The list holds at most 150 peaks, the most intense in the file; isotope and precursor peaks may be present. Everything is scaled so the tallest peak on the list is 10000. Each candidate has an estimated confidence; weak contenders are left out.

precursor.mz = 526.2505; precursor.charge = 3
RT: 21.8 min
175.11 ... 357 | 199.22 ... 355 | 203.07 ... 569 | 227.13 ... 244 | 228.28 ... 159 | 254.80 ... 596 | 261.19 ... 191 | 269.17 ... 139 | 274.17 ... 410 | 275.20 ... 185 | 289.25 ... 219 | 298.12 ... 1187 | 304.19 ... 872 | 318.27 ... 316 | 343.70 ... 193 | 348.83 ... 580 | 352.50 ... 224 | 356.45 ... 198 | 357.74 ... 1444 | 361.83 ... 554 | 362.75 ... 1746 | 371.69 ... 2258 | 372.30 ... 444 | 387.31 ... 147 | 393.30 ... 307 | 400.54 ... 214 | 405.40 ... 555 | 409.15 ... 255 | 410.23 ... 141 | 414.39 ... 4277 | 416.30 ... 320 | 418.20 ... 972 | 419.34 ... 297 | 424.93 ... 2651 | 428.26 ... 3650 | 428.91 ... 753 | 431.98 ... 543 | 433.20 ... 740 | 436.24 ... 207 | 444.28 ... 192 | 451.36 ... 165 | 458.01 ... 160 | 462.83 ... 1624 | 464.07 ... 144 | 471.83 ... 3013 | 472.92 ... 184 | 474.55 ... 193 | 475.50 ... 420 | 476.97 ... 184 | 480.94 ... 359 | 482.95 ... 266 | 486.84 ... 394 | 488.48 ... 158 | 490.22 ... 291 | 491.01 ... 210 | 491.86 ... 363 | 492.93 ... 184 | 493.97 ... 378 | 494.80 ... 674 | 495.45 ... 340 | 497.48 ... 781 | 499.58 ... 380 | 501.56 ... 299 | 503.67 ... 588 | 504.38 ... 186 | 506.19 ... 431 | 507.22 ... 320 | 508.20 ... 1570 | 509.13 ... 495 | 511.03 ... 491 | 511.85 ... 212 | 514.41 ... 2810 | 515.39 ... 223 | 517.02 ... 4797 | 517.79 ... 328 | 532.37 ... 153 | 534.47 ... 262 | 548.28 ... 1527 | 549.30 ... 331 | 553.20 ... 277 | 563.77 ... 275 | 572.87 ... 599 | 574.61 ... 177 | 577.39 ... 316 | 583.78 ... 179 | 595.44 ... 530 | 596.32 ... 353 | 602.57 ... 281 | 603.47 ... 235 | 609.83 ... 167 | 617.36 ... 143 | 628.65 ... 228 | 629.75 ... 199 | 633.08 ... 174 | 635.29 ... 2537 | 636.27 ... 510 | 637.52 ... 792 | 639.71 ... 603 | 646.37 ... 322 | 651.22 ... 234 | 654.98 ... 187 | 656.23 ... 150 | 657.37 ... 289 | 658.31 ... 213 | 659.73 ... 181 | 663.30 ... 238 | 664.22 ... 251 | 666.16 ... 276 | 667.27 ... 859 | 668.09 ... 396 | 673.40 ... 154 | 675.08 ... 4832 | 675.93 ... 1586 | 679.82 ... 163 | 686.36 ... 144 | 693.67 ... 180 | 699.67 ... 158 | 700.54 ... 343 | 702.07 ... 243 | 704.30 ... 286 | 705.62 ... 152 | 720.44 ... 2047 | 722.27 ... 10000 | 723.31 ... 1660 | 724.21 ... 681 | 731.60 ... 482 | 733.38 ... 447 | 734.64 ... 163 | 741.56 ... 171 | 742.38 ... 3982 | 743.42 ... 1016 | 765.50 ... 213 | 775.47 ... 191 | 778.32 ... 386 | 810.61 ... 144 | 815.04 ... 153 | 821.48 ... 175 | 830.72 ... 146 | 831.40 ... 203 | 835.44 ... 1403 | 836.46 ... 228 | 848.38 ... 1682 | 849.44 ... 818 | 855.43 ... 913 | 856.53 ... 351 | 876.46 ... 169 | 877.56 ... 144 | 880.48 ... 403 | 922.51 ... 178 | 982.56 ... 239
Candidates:
#1 RVHDSFISSDEER - high
Elemental formula: C65H101N21O25
Error: +1.2 ppm
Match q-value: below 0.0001
Protein match: NAD kinase (nadK, A6QFL7)
Residues: 257-269
Measured neutral mass: 1575.730 Da
Order not shown by the fragments: R1-H3
Peaks accounted for: [(722.27, "y6"), (742.38, "b6"), (428.26, "b7²⁺"), (471.83, "b8²⁺"), (635.29, "y5"), (371.69, "b6²⁺"), (362.75, "b6-H2O²⁺"), (723.31, "y6 13C"), (508.20, "b4"), (548.28, "y4"), (835.44, "y7"), (298.12, "b5²⁺"), (743.42, "b6 13C"), (418.20, "y7²⁺"), (855.43, "b7"), (304.19, "y2"), (433.20, "y3"), (636.27, "y5 13C"), (509.13, "b4 13C"), (175.11, "y1"), (856.53, "b7 13C"), (549.30, "y4 13C"), (393.30, "b3"), (982.56, "y8"), (836.46, "y7 13C")]

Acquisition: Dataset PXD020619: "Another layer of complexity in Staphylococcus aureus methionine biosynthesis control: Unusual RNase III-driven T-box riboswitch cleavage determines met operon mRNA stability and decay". Taxon: Staphylococcus aureus subsp. aureus str. Newman. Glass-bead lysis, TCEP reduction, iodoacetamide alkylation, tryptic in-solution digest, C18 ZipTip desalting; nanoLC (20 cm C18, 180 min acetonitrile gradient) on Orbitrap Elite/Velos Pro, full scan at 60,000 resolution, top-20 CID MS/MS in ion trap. Sample details: strain: Newman; material: cells; medium: chemically defined medium without methionine; treatment: methionine addition after methionine deprivation; dose: 10 mM methionine; time: 240 min after methionine addition; method: Orbitrap Elite, label-free. The digesting enzyme was trypsin. Fragmentation was carried out by CID. MS2 resolution: low (0.5 m/z tolerance).